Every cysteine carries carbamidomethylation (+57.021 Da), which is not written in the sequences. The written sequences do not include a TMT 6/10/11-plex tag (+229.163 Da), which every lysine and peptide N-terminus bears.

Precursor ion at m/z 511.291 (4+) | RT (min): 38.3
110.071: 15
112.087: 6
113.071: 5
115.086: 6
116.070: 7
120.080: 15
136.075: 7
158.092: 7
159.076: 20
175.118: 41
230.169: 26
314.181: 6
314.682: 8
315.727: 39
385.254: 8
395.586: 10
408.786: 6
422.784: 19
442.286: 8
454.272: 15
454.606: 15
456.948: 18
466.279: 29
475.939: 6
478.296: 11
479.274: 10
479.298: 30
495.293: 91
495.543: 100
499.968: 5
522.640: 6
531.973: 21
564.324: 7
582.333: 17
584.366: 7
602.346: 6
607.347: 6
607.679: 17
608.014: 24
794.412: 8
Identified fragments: prec-64(4+) iso1 = 495.543, prec-64(4+) = 495.293, y1 = 175.118, b9(3+) = 466.279, intact tag = 230.169, b4(2+) = 422.784, y5-64 = 582.333, b7(3+) = 395.586, y3 = 385.254, y7-64 = 794.412, y1-17 = 158.092, b7-17(2+) = 584.366, imm R-17 = 112.087
Proposed peptide: AVSKPSRPDM[Oxidation]NPIR
Estimated probability: 0.90
PTMs: oxidation on M10 | Formula: C82[13C]8H154N24[15N]2O25S | Bond coverage: 5 of 13 | Species: Mus musculus | Measured neutral mass: 2041.135 Da | Order not fixed by the main ion series: A1-K4, P5-R7, P8-D9, M10-N11, P12-I13

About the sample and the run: The sample comes from Mus musculus. Sample conditions: material: CD4+ T cell blasts; extract: streptavidin affinity purification; mixed: p110δ-AviTag vs control pull-down, unstimulated vs TCR-stimulated. Digestion was done with trypsin. Measured on Q Exactive Plus (HCD).